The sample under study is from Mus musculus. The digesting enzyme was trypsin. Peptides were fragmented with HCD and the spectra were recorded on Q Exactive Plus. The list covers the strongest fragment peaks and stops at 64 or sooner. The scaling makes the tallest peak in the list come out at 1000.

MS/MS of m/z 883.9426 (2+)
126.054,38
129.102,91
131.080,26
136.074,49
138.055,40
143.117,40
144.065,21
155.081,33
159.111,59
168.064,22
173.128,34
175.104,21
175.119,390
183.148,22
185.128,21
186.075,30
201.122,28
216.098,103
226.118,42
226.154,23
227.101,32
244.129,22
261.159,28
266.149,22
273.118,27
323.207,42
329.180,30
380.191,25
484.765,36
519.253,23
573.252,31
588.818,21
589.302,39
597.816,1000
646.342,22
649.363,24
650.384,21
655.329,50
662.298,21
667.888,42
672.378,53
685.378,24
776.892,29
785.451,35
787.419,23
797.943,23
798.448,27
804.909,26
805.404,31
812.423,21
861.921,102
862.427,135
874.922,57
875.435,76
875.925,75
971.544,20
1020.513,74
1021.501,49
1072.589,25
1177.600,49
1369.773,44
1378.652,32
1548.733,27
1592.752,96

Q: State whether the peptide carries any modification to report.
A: Yes. Modification entry: carbamidomethylation on the N-terminus.

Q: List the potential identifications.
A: (cam)-TGLEDPERYLFVDR
P(correct): 90%

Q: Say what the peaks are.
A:
a1 131.08
imm. Y 136.07
y1 175.12
b2 216.10
internal PE 227.10
internal LF 261.16
y2-NH3 273.12
b3 329.18
y7 2+ 484.77
y4-NH3 519.25
b5 573.25
y9-H2O 2+ 588.82
y9-NH3 2+ 589.30
y9 2+ 597.82
y5 649.36
y10 2+ 655.33
y13 2+ 804.91
y13 2+ 13C 805.40
y6 812.42
precursor-H2O 2+ 874.92
precursor-NH3 2+ 875.44
y9-NH3 1177.60
b11 1378.65
b13 1592.75

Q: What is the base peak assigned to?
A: The peak at m/z 597.816 belongs to y9 2+, i.e. the last 9 residues (PERYLFVDR), charge 2+.

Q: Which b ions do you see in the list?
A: b2, b3, b5, b11 and b13.

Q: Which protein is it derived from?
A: Myosin-10 (Myh10, Q61879), residues 5 to 18.

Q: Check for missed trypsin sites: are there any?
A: After R8; 1 in total.